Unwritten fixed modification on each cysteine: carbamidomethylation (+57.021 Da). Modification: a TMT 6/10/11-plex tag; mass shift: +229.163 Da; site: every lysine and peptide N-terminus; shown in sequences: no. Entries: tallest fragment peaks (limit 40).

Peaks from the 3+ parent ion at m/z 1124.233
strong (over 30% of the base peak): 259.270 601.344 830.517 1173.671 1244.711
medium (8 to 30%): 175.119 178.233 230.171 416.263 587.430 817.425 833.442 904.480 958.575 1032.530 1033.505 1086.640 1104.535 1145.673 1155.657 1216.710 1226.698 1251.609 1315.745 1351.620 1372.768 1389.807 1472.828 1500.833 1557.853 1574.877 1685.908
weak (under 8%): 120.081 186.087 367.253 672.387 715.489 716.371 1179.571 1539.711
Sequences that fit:
* KQN[Deamidated]QQSAAGQGQFGTEFASETN[Deamidated]AQQVR - 0.95
Modifications: deamidation on N3 and deamidation on N22 | Formula: C136[13C]8H226N40[15N]2O51 | Calculated monoisotopic mass: 3369.6591 Da | Share of listed intensity explained: 69% | Cleavages seen: 19 of 26 | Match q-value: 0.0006 | Protein: Small, acid-soluble spore protein gamma-type (sspE, P07784) | Residues: 17-43 | Order not fixed by the main ion series: F13-E16, S19-E20, A23-V26
Peak labels: 175.119 (y1) | 601.344 (y5) | 716.371 (y6) | 817.425 (y7) | 1033.505 (y9) | 1104.535 (y10) | 1251.609 (y11) | 587.430 (b1) | 715.489 (b2) | 830.517 (b3) | 958.575 (b4) | 1086.640 (b5) | 1173.671 (b6) | 1244.711 (b7) | 1315.745 (b8) | 1372.768 (b9) | 1500.833 (b10) | 1557.853 (b11) | 1685.908 (b12) | 1155.657 (b6-H2O) | 1226.698 (b7-H2O) | 1145.673 (a6) | 1216.710 (a7) | 1472.828 (a10) | 186.087 (internal GQ) | 120.081 (imm. F) | 230.171 (tag ion)

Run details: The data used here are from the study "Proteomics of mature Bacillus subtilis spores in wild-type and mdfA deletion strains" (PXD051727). Source organism: Bacillus subtilis PY79. The sample: strain: PY79; material: mature spores; extract: high pH reversed-phase peptide fraction; fraction: 3. Digestion protease: trypsin. Instrument = Orbitrap Fusion.